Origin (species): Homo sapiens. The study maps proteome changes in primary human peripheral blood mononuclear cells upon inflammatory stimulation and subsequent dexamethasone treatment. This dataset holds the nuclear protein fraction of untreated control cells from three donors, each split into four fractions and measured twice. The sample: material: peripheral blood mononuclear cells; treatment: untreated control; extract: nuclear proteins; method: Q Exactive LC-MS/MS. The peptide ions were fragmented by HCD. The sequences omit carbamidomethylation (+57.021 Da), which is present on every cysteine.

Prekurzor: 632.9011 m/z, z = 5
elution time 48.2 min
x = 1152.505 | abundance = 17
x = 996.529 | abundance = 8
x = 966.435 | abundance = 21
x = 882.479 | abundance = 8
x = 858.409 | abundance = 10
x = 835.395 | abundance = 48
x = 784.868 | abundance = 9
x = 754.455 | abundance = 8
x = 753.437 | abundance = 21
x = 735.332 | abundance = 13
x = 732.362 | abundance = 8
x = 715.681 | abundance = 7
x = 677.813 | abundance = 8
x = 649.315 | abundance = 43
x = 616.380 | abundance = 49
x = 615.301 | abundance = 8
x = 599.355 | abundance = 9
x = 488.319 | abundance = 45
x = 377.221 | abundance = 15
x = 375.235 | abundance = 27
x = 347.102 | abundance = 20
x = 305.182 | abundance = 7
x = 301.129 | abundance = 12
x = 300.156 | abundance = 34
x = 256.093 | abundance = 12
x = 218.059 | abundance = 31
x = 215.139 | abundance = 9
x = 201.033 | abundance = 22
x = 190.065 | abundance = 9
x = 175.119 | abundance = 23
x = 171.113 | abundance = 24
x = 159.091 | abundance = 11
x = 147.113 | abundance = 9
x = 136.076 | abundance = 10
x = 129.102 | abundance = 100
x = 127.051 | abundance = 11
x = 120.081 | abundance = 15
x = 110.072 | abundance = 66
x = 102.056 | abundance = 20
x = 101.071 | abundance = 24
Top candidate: GCELKADKDYHFKVDNDENEHQLSLR
Estimated probability: 99%
Modified residues: only the fixed ones | Chemical formula: C134H206N40O47S | Theoretical neutral mass: 3159.4680 Da | Precursor error: +0.4 ppm | Matched intensity: 53% | Neutral mass: 3159.469 Da | Stretches of unproven order: G1-C2, L4-K5, A6-H11, F12-K13, D15-E18, S24-L25
Annotation: 101.071 imm Q | 102.056 imm E | 110.072 imm H | 120.081 imm F | 136.076 imm Y | 175.119 y1 | 190.065 a2 | 218.059 b2 | 301.129 internal YH | 347.102 b3 | 375.235 y3 | 377.221 y6++ | 488.319 y4 | 599.355 y5-NH3 | 615.301 y15+++ | 616.380 y5 | 735.332 y12++ | 753.437 y6 | 784.868 y13++ | 858.409 y21+++ | 882.479 y7 | 996.529 y8